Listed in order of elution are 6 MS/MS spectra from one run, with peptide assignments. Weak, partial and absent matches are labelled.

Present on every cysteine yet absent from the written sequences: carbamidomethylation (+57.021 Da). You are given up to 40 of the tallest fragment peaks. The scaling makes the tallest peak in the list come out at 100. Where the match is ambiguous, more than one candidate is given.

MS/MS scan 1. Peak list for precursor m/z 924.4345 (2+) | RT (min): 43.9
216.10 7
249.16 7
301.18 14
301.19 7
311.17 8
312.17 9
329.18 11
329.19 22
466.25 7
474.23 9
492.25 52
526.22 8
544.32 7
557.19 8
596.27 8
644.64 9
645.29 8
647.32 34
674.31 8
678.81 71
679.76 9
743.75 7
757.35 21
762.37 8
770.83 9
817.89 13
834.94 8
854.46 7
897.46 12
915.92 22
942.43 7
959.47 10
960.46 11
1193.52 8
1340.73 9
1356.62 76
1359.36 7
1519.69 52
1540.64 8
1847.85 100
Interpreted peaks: y5 647.32; y8 +PTN 959.47; y12 1356.62; y12^2 678.81; y13 +Y 1519.69; b2 +NT 216.10; b3 +L 329.19; b4 +Y 492.25; y8-NH3 942.43; b3-H2O 311.17; b4-H2O 474.23; b7-NH3 757.35; a3 301.19; prec-NH3^2 915.92; prec 1847.85; int PANDPT 596.27
Rank 1: NTLYPANDPTNPDLM(+15.99)R (prob. 0.90)

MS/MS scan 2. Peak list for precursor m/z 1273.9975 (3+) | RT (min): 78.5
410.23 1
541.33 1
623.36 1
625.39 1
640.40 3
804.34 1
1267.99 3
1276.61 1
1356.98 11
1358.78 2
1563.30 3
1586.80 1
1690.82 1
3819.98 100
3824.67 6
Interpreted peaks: y30^2 1690.82; b5 541.33; b6 +V 640.40; prec-H2O^3 1267.99; prec 3819.98
Rank 1: VLINTVGFAPNSFFVYEQLYDANKKPIAGAYVDR (prob. 0.60); alternatively another sequence or form (prob. 0.40)

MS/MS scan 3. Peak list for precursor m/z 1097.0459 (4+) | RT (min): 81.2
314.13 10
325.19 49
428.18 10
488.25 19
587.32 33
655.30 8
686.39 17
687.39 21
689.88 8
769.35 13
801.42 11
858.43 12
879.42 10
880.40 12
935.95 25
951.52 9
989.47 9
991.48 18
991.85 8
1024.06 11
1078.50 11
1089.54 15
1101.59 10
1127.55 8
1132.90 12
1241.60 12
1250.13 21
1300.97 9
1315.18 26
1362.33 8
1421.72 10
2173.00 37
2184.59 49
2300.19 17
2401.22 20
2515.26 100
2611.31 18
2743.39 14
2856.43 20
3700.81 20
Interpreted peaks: y9 951.52; y13^2 689.88; y21 2300.19; y22 +T 2401.22; y23 +N 2515.26; y26 +NNI 2856.43; y31^3 1132.90; b3 +NPL 325.19; b4 +Y 488.25; b5 +V 587.32; b6 +V 686.39; b7 +D 801.42; b8 +G 858.43; b9 +M 989.47; y24-NH3 2611.31; int PTDN 428.18
Rank 1: NPLYVVDGMPTDNINNINTNDITSYEVLKDASALAIYGTR (prob. 0.85); alternatively another sequence or form (prob. 0.15)

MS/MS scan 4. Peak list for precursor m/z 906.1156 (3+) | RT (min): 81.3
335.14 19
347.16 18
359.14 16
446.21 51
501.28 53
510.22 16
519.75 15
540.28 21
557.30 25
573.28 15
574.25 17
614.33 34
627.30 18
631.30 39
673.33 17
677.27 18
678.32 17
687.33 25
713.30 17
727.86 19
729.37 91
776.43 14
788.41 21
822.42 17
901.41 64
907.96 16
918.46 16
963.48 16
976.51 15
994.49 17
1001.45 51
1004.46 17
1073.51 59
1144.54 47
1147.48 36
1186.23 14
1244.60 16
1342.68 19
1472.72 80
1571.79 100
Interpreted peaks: none made
Rank 1: unknown
A peptide near this m/z would explain some peaks: NMVTGAAQMDGAILVVAATDGPMPQTR [z=3] - b4 446.21; y4 501.28; y8 901.41; y10 1073.51; y11 1144.54; b12 1147.48; y13 1342.68; b15 1472.72; b16 1571.79

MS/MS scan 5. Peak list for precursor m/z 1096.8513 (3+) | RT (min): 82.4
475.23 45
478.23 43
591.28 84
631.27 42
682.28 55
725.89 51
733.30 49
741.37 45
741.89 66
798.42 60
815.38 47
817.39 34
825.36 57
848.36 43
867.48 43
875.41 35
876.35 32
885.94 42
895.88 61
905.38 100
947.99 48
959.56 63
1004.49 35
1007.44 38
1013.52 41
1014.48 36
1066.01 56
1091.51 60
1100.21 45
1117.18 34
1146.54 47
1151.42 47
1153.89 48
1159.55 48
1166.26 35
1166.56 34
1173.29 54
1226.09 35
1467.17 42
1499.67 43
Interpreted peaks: y6 815.38; y12^2 741.37; b6 631.27; b9 +GGM 876.35; y18-NH3^2 1004.49; a9 848.36
Rank 1: LSDNNSGGMGAM(+15.99)IMGGANLPLITQNFNTMFR (prob. 0.30); alternatively LSDNNSGGMGAMIM(+15.99)GGANLPLITQNFNTMFR (prob. 0.25); alternatively another sequence or form (prob. 0.45)
Localization is not certain.

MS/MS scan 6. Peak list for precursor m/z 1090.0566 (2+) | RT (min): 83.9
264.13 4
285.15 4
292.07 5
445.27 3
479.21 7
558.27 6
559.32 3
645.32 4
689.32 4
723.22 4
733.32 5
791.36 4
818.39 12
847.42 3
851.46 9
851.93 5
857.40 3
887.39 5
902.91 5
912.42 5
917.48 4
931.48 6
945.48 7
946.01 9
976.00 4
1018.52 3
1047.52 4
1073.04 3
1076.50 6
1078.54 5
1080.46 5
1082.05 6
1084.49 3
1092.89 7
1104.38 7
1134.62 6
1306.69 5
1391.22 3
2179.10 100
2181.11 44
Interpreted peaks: y4 445.27; y5 +N 559.32; y8 +DGS 818.39; y9 +I 931.48; y10 +F 1078.54; y15^2 851.46; b6-NH3 857.40; a2 264.13
Rank 1: QYWPIWQVFIDGSNGQLK (prob. 0.90)

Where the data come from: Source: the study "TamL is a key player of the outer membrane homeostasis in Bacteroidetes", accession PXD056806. The sample comes from Flavobacterium johnsoniae. Sample details: medium: CYE medium. Digestion enzyme: trypsin. The experiment used timsTOF Pro as its mass spectrometer.